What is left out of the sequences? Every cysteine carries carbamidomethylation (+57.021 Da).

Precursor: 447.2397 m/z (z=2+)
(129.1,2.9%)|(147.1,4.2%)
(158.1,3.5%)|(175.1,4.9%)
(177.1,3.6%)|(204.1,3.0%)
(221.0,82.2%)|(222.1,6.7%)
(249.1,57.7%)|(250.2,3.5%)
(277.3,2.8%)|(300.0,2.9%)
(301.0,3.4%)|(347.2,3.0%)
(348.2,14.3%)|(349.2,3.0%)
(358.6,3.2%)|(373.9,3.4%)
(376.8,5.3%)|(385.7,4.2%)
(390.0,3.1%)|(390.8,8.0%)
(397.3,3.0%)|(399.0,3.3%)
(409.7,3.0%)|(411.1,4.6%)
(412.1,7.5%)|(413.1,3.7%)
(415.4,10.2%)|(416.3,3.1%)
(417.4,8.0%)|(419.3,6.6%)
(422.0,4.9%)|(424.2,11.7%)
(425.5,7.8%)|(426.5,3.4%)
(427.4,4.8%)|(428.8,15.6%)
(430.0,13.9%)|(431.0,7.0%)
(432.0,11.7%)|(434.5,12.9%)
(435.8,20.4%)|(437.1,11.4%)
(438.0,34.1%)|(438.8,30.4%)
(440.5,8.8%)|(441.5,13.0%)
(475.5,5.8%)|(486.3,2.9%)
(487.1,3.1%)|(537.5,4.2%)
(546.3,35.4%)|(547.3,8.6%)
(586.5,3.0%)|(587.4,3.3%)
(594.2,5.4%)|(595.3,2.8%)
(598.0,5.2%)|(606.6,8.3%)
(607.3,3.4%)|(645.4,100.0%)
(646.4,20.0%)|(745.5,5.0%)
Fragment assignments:
- 645.4: y7
- 221.0: a2
- 249.1: b2
- 546.3: y6
- 438.0: precursor-H2O++
- 646.4: y7 isotope
- 348.2: b3
- 547.3: y6 isotope
- 419.3: b4
- 147.1: y1
- 204.1: y2
- 129.1: y1-H2O
Putative peptide: TFVAEAAGK [probable, 95%]
Modified residues: none; Protein's organism: Trypanosoma brucei

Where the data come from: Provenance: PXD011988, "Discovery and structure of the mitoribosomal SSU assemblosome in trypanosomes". Species sampled: Trypanosoma brucei brucei TREU927. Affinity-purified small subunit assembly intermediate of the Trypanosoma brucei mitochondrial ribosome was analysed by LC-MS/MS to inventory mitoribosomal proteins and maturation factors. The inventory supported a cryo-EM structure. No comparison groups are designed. The sample: strain: TREU927; material: affinity-purified mitoribosomal small subunit assembly intermediate. Protease: trypsin. For these measurements the instrument was LTQ Orbitrap Elite. Low-resolution MS/MS; allow 0.5 m/z on fragment masses.